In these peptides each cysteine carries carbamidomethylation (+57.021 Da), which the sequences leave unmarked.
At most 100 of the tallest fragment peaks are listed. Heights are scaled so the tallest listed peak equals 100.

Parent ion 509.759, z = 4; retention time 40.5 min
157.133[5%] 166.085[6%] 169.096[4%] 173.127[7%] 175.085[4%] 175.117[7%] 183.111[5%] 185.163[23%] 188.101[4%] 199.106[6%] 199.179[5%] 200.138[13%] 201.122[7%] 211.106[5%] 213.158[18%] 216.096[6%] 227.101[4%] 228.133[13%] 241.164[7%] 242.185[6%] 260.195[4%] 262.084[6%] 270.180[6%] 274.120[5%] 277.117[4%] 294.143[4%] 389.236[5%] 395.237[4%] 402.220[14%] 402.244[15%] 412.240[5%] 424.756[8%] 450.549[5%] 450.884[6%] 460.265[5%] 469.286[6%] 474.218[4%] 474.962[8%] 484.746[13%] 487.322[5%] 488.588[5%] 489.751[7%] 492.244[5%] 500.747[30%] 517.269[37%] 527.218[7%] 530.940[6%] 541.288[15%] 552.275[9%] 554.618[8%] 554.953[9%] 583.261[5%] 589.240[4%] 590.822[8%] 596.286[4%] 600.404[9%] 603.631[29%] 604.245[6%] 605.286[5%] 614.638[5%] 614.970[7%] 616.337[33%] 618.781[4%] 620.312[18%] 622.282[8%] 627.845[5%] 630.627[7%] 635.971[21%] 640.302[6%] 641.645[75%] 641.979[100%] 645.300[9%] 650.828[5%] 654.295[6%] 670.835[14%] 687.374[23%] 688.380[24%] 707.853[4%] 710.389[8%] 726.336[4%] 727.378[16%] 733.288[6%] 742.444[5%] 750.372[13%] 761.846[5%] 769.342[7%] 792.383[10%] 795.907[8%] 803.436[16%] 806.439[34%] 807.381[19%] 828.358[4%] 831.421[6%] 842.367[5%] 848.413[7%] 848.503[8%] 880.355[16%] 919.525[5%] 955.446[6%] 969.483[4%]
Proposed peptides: {"INM[Oxidation]AHLCVIGSHAVN[Deamidated]GVAR": "98%"}
PTMs: oxidation on M3 and deamidation on N15
Formula: C85H142N28O26S2
Intensity explained: 44%
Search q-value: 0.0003
Protein match: Glycogen phosphorylase, brain form (PYGB, P11216)
Position in protein: 440-458
What each peak is:
| m/z | ion |
|---|---|
| 175.117 | y_1 |
| 200.138 | a_2 |
| 211.106 | b_2-NH3 |
| 228.133 | b_2 |
| 270.180 | int VIG |
| 402.244 | y_4 |
| 450.549 | b_12 3+ |
| 450.884 | b_12 3+ M+1 |
| 484.746 | y_10 2+ |
| 517.269 | y_5 |
| 530.940 | y_15 3+ |
| 541.288 | y_11 2+ |
| 554.618 | y_16 3+ |
| 554.953 | y_16 3+ M+1 |
| 583.261 | b_5 |
| 590.822 | y_12 2+ |
| 603.631 | y_17 3+ |
| 616.337 | y_6 |
| 641.645 | y_18 3+ |
| 641.979 | y_18 3+ M+1 |
| 670.835 | y_13 2+ |
| 687.374 | y_7 |
| 727.378 | y_14 2+ |
| 795.907 | y_15 2+ |
| 831.421 | y_16 2+ |
| 955.446 | b_8 |

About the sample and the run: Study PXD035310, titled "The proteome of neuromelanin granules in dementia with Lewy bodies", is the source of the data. In terms of species, the sample is from Homo sapiens. Exploratory study of the proteome of neuromelanin granules and the surrounding substantia nigra tissue, isolated by laser microdissection from post-mortem brains of dementia with Lewy bodies cases and healthy controls. Global label-free data-dependent proteomics was validated by targeted parallel reaction monitoring. For digestion, trypsin was used. The peptide ions were fragmented by HCD; the mass spectrometer was Orbitrap Fusion Lumos.